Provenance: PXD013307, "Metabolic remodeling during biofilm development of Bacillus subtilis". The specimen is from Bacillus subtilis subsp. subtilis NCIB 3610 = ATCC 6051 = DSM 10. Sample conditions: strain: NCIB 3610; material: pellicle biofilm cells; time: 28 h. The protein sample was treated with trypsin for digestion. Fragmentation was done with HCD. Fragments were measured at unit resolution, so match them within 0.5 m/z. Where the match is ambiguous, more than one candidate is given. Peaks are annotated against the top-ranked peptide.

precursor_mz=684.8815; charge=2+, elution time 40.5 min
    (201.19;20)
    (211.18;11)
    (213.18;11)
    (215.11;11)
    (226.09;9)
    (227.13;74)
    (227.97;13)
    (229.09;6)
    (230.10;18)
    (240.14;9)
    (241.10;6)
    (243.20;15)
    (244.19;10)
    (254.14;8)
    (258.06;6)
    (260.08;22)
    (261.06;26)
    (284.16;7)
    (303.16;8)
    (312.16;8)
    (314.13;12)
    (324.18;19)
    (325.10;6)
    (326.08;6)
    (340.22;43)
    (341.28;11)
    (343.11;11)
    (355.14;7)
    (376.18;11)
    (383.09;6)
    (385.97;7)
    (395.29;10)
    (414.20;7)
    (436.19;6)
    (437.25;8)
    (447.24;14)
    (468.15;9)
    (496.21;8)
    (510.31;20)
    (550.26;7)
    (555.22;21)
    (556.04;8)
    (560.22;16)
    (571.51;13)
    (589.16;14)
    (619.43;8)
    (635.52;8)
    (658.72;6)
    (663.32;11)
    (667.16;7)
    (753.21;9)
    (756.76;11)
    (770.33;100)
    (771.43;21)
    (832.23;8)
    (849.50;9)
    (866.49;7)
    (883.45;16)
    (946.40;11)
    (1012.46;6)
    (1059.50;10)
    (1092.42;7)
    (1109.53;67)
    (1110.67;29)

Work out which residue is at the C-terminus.
Lysine, K.

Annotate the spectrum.
261.06 (y2 +NK); 376.18 (y3 +D); 447.24 (y4 +A); 560.22 (y5 +L); 770.33 (y7 +PL); 883.45 (y8 +I); 1012.46 (y9 +E); 1109.53 (y10 +P); 619.43 (y11++ +K); 260.08 (b2 +MK); 866.49 (y8-NH3); 1092.42 (y10-NH3); 468.15 (b4-H2O); 555.22 (y10++ or b10++); 771.43 (y7 isotope); 1110.67 (y10 isotope)

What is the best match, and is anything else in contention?
MKPEIPLLADNK
Chance of being right: 99%

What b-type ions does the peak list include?
b2.

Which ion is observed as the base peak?
Assignment for m/z 770.33: y7, i.e. the last 7 residues (PLLADNK), charge 1+.

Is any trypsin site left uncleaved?
None present.